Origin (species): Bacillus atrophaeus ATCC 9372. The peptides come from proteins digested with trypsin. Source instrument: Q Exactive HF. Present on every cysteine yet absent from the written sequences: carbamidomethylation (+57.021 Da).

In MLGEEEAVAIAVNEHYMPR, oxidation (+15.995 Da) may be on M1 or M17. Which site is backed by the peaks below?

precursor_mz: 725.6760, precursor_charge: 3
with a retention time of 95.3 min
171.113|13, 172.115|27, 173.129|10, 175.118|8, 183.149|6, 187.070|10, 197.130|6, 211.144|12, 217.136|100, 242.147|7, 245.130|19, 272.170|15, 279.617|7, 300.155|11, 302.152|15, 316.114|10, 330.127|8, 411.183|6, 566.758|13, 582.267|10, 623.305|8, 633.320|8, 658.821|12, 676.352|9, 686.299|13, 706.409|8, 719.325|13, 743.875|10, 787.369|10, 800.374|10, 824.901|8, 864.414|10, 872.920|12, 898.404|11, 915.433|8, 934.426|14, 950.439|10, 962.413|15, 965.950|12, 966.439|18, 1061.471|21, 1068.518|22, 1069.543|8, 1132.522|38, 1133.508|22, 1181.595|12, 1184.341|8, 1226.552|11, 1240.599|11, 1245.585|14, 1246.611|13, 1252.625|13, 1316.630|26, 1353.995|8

The modification resides on M17; written in full, MLGEEEAVAIAVNEHYM[+15.9949]PR. Placement on M17 fits y8 at 1061.471, y9 at 1132.522 and y11 at 1316.630; placement on M1 does not.

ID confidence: almost certain, 99%
Assigned peaks: 171.113: int. LG | 175.118: y1 | 187.070: int. GE | 217.136: a2 | 242.147: int. AVA | 245.130: b2 | 272.170: y2 | 300.155: int. LGE | 302.152: b3 | 316.114: int. GEE | 330.127: int. EEA | 566.758: y9++ | 582.267: y4 | 623.305: y10++ | 658.821: y11++ | 719.325: y5 | 743.875: y13++ | 864.414: y15-NH3++ | 872.920: y15++ | 962.413: y7 | 965.950: y17++ | 1061.471: y8 | 1068.518: y9-CH4SO | 1132.522: y9 | 1181.595: y10-CH4SO | 1245.585: y10 | 1316.630: y11